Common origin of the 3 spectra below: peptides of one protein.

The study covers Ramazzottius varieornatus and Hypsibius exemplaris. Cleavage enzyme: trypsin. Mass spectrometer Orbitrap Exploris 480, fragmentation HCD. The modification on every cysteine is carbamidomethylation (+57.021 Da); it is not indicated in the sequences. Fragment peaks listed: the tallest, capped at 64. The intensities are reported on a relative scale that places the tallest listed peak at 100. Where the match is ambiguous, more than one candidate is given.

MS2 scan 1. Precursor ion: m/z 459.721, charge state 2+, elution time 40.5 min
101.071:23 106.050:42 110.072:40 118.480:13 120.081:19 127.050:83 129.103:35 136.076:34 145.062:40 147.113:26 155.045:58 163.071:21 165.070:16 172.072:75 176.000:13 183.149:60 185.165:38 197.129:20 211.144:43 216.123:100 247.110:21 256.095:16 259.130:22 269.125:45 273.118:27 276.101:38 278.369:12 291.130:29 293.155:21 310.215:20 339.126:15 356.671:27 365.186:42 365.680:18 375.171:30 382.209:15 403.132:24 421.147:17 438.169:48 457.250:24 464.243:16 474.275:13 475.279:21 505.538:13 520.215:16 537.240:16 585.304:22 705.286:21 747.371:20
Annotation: 106.050: y1 +S | 163.071: y2 +G | 291.130: y3 +Q | 438.169: y4 +M[Oxidation] | 537.240: y5 +V | 747.371: y7 +PI | 172.072: b2 +GN | 269.125: b3 +P | 382.209: b4 +I | 145.062: y2-H2O | 273.118: y3-H2O | 155.045: b2-NH3 | 365.186: b4-NH3 | 310.215: int(PIV) | 375.171: int(VM[Oxidation]Q) | 457.250: int(PIVM[Oxidation]) | 585.304: int(PIVM[Oxidation]Q) | 101.071: Q immonium
First choice: GNPIVM[Oxidation]QGS (prob. 99%)

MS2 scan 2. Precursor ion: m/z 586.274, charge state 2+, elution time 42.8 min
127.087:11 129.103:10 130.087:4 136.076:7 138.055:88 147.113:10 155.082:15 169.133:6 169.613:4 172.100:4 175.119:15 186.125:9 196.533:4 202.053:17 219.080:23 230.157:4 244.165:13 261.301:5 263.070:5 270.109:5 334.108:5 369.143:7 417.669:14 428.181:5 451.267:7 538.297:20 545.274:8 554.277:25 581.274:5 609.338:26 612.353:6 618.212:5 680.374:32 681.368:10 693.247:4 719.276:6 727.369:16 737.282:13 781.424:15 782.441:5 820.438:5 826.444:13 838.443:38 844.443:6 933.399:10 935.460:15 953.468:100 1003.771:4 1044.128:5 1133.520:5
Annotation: 175.119: y1 +R | 451.267: y3 +LY | 538.297: y4 +S | 609.338: y5 +A | 680.374: y6 +A | 781.424: y7 +T | 838.443: y8 +G | 953.468: y9 +D | 219.080: b2 +AM[Oxidation] | 334.108: b3 +D | 820.438: y8-H2O | 935.460: y9-H2O | 155.082: b2-CH4SO | 270.109: b3-CH4SO | 428.181: b5-CH4SO | 554.277: prec-CH4SO^2 | 263.070: int(M[Oxidation]D) | 136.076: Y immonium
First choice: AM[Oxidation]DGTAASLYR (prob. 99%)

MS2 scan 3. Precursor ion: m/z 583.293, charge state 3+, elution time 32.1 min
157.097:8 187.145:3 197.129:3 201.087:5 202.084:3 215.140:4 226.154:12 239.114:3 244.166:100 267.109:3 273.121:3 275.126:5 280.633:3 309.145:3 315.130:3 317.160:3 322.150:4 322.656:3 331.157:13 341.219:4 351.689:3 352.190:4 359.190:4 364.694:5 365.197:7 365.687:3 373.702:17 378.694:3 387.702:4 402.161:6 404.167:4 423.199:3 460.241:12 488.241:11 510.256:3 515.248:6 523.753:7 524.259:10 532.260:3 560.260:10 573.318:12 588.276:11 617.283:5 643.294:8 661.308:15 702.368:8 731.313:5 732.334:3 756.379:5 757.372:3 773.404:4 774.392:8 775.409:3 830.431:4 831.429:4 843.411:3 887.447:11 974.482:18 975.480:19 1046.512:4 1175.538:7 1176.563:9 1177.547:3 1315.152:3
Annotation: 244.166: y2 +PK | 359.190: y3 +D | 460.241: y4 +T | 573.318: y5 +I | 702.368: y6 +E | 351.689: y6^2 | 773.404: y7 +A | 830.431: y8 +G | 887.447: y9 +G | 974.482: y10 +S | 157.097: b2 +GV | 423.199: b4 +EH | 560.260: b5 +H | 280.633: b5^2 | 661.308: b6 +T | 331.157: b6^2 | 774.392: b7 +I | 387.702: b7^2 | 975.480: b10 +SGG | 488.241: b10^2 | 1046.512: b11 +A | 523.753: b11^2 | 1175.538: b12 +E | 588.276: b12^2 | 226.154: y2-H2O | 643.294: b6-H2O | 322.150: b6-H2O^2 | 756.379: b7-H2O | 378.694: b7-H2O^2 | 843.411: b8-H2O | 532.260: a5 | 187.145: int(TI-CO) | 197.129: int(TI-H2O) | 201.087: int(AE) | 202.084: int(SGG) | 215.140: int(TI) | 239.114: int(HT) | 267.109: int(EH) | 273.121: int(SGGA) | 275.126: int(HH) | 315.130: int(GGAE) | 404.167: int(EHH) | 524.259: b11^2 isotope | 831.429: y8 isotope
First choice: GVEHHTISGGAEITDPK (prob. 99%)

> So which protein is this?
Uncharacterized protein (RvY_04858-1, A0A1D1UT19, Ramazzottius varieornatus).

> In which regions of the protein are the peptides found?
GVEHHTISGGAEITDPK (151-167), GNPIVMQGS (262-270), AMDGTAASLYR (882-892).

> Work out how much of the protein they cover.
4%, that is 37 of 953 residues.